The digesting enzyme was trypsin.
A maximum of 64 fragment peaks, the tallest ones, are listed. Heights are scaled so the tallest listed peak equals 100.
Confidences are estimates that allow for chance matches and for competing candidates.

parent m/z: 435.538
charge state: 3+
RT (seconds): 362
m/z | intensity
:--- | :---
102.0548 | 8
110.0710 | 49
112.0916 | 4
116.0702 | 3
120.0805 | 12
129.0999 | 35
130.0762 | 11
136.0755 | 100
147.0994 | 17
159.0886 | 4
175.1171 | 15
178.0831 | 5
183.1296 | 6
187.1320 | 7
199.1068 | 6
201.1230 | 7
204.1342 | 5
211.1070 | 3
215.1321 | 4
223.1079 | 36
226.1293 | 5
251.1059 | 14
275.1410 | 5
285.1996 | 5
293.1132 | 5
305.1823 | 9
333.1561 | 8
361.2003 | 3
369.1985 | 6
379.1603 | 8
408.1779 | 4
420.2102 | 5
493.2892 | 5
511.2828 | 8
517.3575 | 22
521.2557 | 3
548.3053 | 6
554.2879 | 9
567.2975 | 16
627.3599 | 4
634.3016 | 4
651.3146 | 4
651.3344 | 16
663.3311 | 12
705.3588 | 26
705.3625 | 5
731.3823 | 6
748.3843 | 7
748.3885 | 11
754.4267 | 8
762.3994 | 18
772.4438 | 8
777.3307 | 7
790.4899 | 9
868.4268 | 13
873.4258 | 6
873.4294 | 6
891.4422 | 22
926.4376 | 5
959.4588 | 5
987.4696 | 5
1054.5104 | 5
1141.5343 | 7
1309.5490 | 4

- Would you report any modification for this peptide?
  None to report.

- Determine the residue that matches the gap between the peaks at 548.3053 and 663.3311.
  The gap comes to 115.0258. The residue that fits is aspartate (D), residue mass 115.0269.

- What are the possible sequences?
  YSYEVDKDTGK
Assignment confidence: 99%
Runners-up: nothing close

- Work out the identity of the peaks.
  102.0548 imm. E, 136.0755 imm. Y, 204.1342 y2, 223.1079 a2, 251.1059 b2, 305.1823 y3, 420.2102 y4, 548.3053 y5, 663.3311 y6, 762.3994 y7, 873.4294 y8-H2O, 891.4422 y8, 1054.5104 y9, 1141.5343 y10

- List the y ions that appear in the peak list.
  y2, y3, y4, y5, y6, y7, y8, y9 and y10.

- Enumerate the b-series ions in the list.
  b2.

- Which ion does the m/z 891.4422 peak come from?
  The ion at m/z 891.4422 is y8, corresponding to the last 8 residues (EVDKDTGK), charge 1+.